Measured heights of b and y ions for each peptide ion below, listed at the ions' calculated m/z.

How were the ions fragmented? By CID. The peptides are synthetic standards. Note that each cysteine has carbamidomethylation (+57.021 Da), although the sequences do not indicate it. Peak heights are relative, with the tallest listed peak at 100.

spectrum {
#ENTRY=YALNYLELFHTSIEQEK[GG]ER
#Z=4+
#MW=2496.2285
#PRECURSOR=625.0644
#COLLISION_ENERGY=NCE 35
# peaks
{235.108, 8} = b2; {304.162, 3} = y2; {348.192, 2} = b3; {402.204, 2} = y5++; {457.560, 3} = y10+++;
{462.235, 2} = b4; {466.725, 1} = y6++; {544.278, 4} = y12+++; {546.299, 7} = y3; {566.783, 4} = y8++;
{587.292, 4} = y13+++; {675.342, 6} = y4; {679.341, 15} = y15+++; {685.837, 3} = y10++; {717.355, 34} = y16+++;
{726.862, 2} = b12++; {732.032, 1} = b17+++; {755.050, 100} = y17+++; {759.371, 5} = y11++; {775.046, 3} = b18+++;
{778.729, 17} = y18+++; {783.404, 1} = b13++; {803.401, 4} = y5; {815.913, 9} = y12++; {847.925, 2} = b14++;
{867.425, 1} = b7; {880.434, 7} = y13++; {911.954, 1} = b15++; {932.443, 2} = y6; {936.976, 4} = y14++;
{980.509, 1} = b8; {1018.508, 3} = y15++; {1045.527, 1} = y7; {1075.529, 2} = y16++
}

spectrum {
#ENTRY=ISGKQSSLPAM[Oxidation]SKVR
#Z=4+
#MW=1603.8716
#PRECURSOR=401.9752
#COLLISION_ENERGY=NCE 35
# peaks
{201.123, 3} = b2; {268.818, 6} = y7+++; {318.679, 2} = y5++; {335.523, 2} = y9+++; {344.685, 2} = b7++;
{354.197, 2} = y6++; {386.240, 3} = b4; {459.266, 5} = y8++; {468.926, 44} = y13+++; {489.314, 2} = y4;
{497.936, 100} = y14+++; {502.781, 1} = y9++; {546.298, 2} = y10++; {601.330, 1} = b6; {610.327, 2} = y11++;
{636.350, 2} = y5; {688.362, 3} = b7
}

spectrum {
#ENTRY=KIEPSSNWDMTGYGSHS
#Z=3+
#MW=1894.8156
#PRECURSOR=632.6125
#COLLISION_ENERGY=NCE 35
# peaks
{242.186, 5} = b2; {243.109, 10} = y2; {354.651, 10} = y7++; {371.229, 15} = b3; {387.162, 20} = y4;
{420.171, 10} = y8++; {471.738, 10} = b8++; {529.251, 20} = b9++; {550.226, 40} = y5; {555.314, 10} = b5;
{570.724, 25} = y10++; {594.771, 45} = b10++; {607.247, 75} = y6; {645.295, 25} = b11++; {673.806, 20} = b12++;
{708.295, 20} = y7; {755.338, 35} = b13++; {756.389, 25} = b7; {763.304, 20} = y14++; {783.848, 20} = b14++;
{827.364, 100} = b15++; {839.335, 35} = y8; {884.368, 85} = y16++; {895.894, 45} = b16++; {954.362, 5} = y9;
{1057.495, 5} = b9
}

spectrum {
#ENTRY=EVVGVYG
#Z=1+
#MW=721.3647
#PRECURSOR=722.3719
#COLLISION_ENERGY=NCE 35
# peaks
{229.118, 1} = b2; {239.103, 6} = y2; {328.187, 3} = b3; {338.171, 1} = y3; {385.208, 26} = b4;
{395.193, 7} = y4; {484.277, 100} = b5; {494.261, 20} = y5; {647.340, 67} = b6
}

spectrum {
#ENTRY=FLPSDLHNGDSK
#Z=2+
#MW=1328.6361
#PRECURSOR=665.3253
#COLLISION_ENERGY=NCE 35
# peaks
{234.145, 4} = y2; {261.160, 2} = b2; {520.236, 2} = y5; {535.249, 100} = y10++; {591.791, 2} = y11++;
{657.295, 2} = y6; {770.379, 3} = y7; {810.414, 2} = b7; {885.406, 2} = y8; {972.438, 2} = y9;
{1069.491, 19} = y10; {1096.506, 6} = b10
}

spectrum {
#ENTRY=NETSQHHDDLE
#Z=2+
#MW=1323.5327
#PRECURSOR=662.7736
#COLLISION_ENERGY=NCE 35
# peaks
{244.093, 3} = b2; {345.140, 3} = b3; {383.162, 2} = y6++; {475.192, 1} = b8++; {532.705, 48} = b9++;
{541.231, 18} = y9++; {589.247, 100} = b10++; {605.752, 10} = y10++; {628.257, 9} = y5; {697.290, 4} = b6;
{765.316, 6} = y6; {834.349, 3} = b7; {949.376, 2} = b8; {980.407, 9} = y8; {1064.403, 10} = b9;
{1081.454, 17} = y9; {1177.487, 2} = b10
}

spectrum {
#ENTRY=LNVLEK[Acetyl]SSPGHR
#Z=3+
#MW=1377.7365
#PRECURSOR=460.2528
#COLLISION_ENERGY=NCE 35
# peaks
{175.119, 1} = y1; {228.134, 23} = b2; {233.630, 5} = y4++; {277.146, 1} = y5++; {320.662, 1} = y6++;
{327.203, 10} = b3; {369.199, 3} = y3; {370.221, 2} = b6++; {405.714, 8} = y7++; {440.287, 6} = b4;
{466.252, 11} = y4; {470.236, 19} = y8++; {526.778, 42} = y9++; {553.284, 4} = y5; {569.329, 2} = b5;
{576.312, 100} = y10++; {633.333, 27} = y11++; {640.316, 4} = y6; {739.435, 1} = b6
}

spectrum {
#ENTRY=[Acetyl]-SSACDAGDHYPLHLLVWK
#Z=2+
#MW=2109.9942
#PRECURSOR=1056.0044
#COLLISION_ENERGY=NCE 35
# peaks
{333.192, 9} = y2; {432.261, 10} = y3; {448.150, 2} = b4; {545.345, 15} = y4; {563.177, 2} = b5;
{634.214, 6} = b6; {653.377, 12} = y10++; {658.429, 11} = y5; {691.235, 2} = b7; {710.890, 2} = y11++;
{727.294, 67} = b13++; {739.401, 3} = y12++; {774.920, 50} = y13++; {783.836, 76} = b14++; {795.488, 12} = y6;
{832.433, 6} = y14++; {840.378, 100} = b15++; {889.912, 77} = b16++; {908.572, 4} = y7; {912.448, 8} = y15++;
{943.321, 42} = b9; {947.967, 4} = y16++; {982.952, 18} = b17++; {991.483, 24} = y17++; {1005.624, 74} = y8;
{1106.384, 44} = b10; {1168.688, 29} = y9; {1203.437, 2} = b11; {1305.747, 36} = y10; {1316.521, 20} = b12;
{1420.774, 6} = y11; {1453.580, 12} = b13; {1477.795, 10} = y12; {1548.832, 5} = y13; {1566.664, 12} = b14;
{1663.859, 3} = y14; {1679.748, 20} = b15; {1778.817, 29} = b16
}